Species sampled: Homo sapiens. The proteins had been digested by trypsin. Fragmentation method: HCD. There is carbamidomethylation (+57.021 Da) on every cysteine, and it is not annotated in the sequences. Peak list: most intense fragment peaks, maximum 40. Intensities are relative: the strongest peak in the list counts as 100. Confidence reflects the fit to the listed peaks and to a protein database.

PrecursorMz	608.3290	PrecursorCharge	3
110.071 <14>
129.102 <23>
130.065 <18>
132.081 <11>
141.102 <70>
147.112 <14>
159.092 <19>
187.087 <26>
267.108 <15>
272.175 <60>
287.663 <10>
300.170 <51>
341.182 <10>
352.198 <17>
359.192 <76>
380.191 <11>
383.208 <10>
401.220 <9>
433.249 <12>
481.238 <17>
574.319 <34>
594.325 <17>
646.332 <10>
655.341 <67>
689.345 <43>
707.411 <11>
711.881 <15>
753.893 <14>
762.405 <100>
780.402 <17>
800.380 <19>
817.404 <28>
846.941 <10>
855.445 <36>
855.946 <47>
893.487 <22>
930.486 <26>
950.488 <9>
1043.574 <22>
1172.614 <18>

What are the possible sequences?
LWTIHELLQDSKPDK (prob. 99%)

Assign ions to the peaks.
y1 at 147.112 | y3 at 359.192 | y5 at 574.319 | y5++ at 287.663 | y6 at 689.345 | y7 at 817.404 | y8 at 930.486 | y9 at 1043.574 | y10 at 1172.614 | y11++ at 655.341 | y12++ at 711.881 | y13++ at 762.405 | y14++ at 855.445 | b2 at 300.170 | b3 at 401.220 | b6 at 780.402 | b7 at 893.487 | y1-H2O at 129.102 | y3-H2O at 341.182 | y7-NH3 at 800.380 | y11-H2O++ at 646.332 | y13-NH3++ at 753.893 | b3-H2O at 383.208 | a2 at 272.175 | internal HE at 267.108 | internal TIH at 352.198 | internal IHE at 380.191 | internal TIHE at 481.238 | immonium H at 110.071 | immonium W at 159.092 | y14++ 13C at 855.946

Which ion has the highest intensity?
The peak at m/z 762.405 is the ion y13++, which here means the last 13 residues (TIHELLQDSKPDK), charge 2+.

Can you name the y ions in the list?
y1, y3, y5, y6, y7, y8, y9, y10, y11, y12, y13 and y14.

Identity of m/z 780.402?
Ion: b6. m/z: 780.402. Corresponds to the first 6 residues (LWTIHE), charge 1+.